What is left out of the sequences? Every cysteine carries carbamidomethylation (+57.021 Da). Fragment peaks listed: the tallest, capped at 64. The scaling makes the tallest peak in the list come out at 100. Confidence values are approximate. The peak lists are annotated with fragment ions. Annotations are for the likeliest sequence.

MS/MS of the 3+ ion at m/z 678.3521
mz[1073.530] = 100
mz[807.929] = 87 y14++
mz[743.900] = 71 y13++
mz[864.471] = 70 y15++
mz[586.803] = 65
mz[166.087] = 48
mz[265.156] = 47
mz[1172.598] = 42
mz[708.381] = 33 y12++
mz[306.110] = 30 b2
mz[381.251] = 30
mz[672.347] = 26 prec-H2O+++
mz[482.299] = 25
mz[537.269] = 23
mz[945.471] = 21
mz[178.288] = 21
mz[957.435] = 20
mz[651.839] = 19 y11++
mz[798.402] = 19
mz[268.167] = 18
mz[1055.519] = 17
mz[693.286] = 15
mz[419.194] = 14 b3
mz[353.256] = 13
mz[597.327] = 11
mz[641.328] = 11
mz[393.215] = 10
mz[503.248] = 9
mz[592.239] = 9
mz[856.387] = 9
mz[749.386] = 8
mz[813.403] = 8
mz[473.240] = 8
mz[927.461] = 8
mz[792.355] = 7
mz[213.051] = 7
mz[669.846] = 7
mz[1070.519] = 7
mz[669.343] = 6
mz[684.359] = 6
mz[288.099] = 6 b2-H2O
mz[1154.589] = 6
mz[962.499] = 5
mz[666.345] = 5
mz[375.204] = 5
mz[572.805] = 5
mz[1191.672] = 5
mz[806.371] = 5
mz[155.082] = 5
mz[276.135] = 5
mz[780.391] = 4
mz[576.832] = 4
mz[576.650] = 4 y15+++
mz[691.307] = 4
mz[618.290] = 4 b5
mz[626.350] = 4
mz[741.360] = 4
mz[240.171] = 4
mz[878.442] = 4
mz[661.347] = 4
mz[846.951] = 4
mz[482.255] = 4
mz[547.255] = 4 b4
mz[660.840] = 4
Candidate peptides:
  DW(kyn)LQAIESVIREEGVER (0.40)

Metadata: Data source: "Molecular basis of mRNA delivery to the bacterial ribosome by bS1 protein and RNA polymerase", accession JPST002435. Organism: Escherichia coli. The sample: fraction: peptide SEC fraction 11. Enzyme: trypsin. How were the spectra acquired? On Orbitrap Fusion Lumos, using HCD.